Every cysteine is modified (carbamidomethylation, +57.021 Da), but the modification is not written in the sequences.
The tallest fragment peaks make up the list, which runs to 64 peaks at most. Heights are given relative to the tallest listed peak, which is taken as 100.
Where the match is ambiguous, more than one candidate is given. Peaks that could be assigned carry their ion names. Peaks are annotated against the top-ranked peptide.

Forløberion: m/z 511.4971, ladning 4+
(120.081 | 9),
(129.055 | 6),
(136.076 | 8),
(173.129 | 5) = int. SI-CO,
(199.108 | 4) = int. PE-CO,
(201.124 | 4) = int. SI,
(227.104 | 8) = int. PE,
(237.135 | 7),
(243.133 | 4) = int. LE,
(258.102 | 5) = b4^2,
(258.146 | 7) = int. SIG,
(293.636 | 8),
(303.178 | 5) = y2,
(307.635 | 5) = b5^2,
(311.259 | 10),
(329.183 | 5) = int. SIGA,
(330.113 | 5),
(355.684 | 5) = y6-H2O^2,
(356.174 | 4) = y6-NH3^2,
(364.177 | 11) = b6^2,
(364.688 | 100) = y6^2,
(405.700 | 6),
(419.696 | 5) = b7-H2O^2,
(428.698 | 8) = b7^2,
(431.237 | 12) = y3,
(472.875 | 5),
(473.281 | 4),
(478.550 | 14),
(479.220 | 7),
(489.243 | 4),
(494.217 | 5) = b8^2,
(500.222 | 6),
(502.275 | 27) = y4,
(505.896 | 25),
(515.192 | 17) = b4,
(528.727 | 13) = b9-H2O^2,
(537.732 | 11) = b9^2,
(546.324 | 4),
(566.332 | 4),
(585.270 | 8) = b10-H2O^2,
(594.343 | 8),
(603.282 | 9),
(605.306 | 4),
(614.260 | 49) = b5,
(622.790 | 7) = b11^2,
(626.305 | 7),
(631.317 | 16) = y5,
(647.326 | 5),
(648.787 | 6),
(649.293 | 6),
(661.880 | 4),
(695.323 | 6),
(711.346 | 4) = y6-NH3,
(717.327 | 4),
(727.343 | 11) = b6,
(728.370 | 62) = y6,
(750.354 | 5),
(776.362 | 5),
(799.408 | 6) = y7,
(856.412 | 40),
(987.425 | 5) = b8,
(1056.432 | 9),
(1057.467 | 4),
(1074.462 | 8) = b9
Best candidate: HTEM[Oxidation]VLEMSIGAPEAQQR (firm, 99%)
Modified residues: oxidation on M4; Protein: Surfactant protein C (SFTPC, P11686); Organism: Homo sapiens; Measured neutral mass: 2041.959 Da

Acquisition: Sample source (organism): Homo sapiens. Digestion protease: trypsin. Tandem mass spectra were obtained by HCD.